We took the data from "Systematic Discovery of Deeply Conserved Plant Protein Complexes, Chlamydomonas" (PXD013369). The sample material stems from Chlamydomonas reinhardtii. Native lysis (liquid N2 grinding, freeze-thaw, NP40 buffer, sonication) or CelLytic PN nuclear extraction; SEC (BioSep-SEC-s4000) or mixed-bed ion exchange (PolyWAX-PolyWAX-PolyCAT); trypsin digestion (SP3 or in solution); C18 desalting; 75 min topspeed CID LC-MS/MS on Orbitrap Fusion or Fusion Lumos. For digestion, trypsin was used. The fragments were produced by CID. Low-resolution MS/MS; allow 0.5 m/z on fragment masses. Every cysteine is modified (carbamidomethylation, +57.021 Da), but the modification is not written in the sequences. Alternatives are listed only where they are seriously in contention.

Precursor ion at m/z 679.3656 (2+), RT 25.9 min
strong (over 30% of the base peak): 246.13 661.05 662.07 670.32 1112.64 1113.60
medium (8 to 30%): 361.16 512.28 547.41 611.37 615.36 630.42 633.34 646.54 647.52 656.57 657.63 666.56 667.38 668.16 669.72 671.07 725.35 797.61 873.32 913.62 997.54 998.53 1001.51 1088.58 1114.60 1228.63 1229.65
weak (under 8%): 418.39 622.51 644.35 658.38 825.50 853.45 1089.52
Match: LRGPVVYPDDAR
ID confidence: 0.90
PTMs: none; Molecular formula: C60H96N18O18; Calculated mass: 1356.7150 Da; Precursor error: +1.2 ppm; Intensity explained: 43%; Cleavages seen: 5 of 11; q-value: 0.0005; Protein: non-specific serine/threonine protein kinase (CHLRE_11g467568v5, A0A2K3D7A2); Residues: 336-347; Species: Chlamydomonas reinhardtii
Assigned peaks: y2 246.13 | y3 361.16 | y7^2+ 418.39 | b6 622.51 | parent-H2O^2+ 670.32 | b9 997.54 | b9 isotope 998.53 | y10 1088.58 | y10 isotope 1089.52 | b10 1112.64 | b10 isotope 1113.60